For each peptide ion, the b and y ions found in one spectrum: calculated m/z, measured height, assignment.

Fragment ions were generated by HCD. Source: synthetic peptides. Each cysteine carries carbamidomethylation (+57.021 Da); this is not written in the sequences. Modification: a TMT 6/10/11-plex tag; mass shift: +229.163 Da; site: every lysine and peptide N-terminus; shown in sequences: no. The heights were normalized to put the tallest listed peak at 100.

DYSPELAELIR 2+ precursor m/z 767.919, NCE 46
<peaks>
175.119 = 88 y1
288.203 = 12 y2
345.197 = 100 b1
401.287 = 28 y3
508.260 = 36 b2
530.330 = 5 y4
595.292 = 70 b3
601.367 = 8 y5
692.345 = 3 b4
714.451 = 18 y6
821.388 = 92 b5
843.493 = 3 y7
934.472 = 20 b6
940.546 = 11 y8
1005.509 = 12 b7
1027.578 = 5 y9
1134.552 = 6 b8
1190.642 = 14 y10
</peaks>

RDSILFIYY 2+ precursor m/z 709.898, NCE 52
<peaks>
182.081 = 28 y1
345.145 = 7 y2
351.211 = 34 b4++
386.271 = 51 b1
407.753 = 22 b5++
501.298 = 44 b2
588.330 = 100 b3
701.414 = 87 b4
814.498 = 38 b5
961.567 = 6 b6
</peaks>

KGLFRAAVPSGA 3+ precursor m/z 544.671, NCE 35
<peaks>
147.076 = 38 y2
234.108 = 15 y3
294.218 = 5 b1++
331.161 = 76 y4
379.270 = 6 b3++
452.805 = 3 b4++
530.855 = 8 b5++
566.374 = 7 b6++
601.892 = 87 b7++
651.427 = 100 b8++
699.953 = 7 b9++
743.469 = 37 b10++
771.980 = 11 b11++
1045.579 = 4 y11
</peaks>

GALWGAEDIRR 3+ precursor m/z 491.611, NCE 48
<peaks>
166.114 = 2 y2++
175.119 = 67 y1
222.656 = 36 y3++
280.169 = 3 y4++
287.192 = 33 b1
358.229 = 100 b2
380.209 = 1 y6++
408.720 = 2 y7++
471.313 = 40 b3
559.331 = 1 y4
657.392 = 4 b4
714.414 = 6 b5
816.432 = 1 y7
</peaks>

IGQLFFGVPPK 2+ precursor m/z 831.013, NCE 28
<peaks>
343.254 = 9 b1
376.276 = 12 y1
400.276 = 2 b2
473.328 = 6 y2
528.334 = 9 b3
570.381 = 100 y3
641.418 = 13 b4
669.450 = 3 y4
726.471 = 7 y5
788.487 = 10 b5
873.540 = 9 y6
935.555 = 11 b6
992.577 = 17 b7
1020.608 = 6 y7
1091.645 = 59 b8
1133.692 = 3 y8
1318.772 = 7 y10
</peaks>

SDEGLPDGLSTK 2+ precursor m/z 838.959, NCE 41
<peaks>
317.202 = 18 b1
376.276 = 42 y1
432.229 = 83 b2
477.323 = 29 y2
561.272 = 44 b3
564.355 = 42 y3
618.293 = 100 b4
677.440 = 8 y4
731.377 = 65 b5
734.461 = 75 y5
828.430 = 3 b6
849.488 = 8 y6
943.457 = 41 b7
946.541 = 70 y7
1000.478 = 12 b8
1059.625 = 3 y8
1113.562 = 6 b9
1116.646 = 7 y9
1200.595 = 3 b10
1245.689 = 5 y10
1360.716 = 1 y11
</peaks>

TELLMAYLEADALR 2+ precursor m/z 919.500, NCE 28
<peaks>
175.119 = 36 y1
331.218 = 24 b1
359.240 = 100 y3
460.260 = 47 b2
474.267 = 7 y4
545.304 = 38 y5
573.345 = 39 b3
674.347 = 10 y6
686.429 = 52 b4
787.431 = 11 y7
817.469 = 34 b5
888.506 = 42 b6
950.494 = 24 y8
1021.531 = 21 y9
1051.570 = 18 b7
1152.572 = 24 y10
1164.654 = 7 b8
1265.656 = 16 y11
1293.696 = 9 b9
1378.740 = 11 y12
1479.760 = 16 b11
1507.782 = 5 y13
1550.797 = 7 b12
</peaks>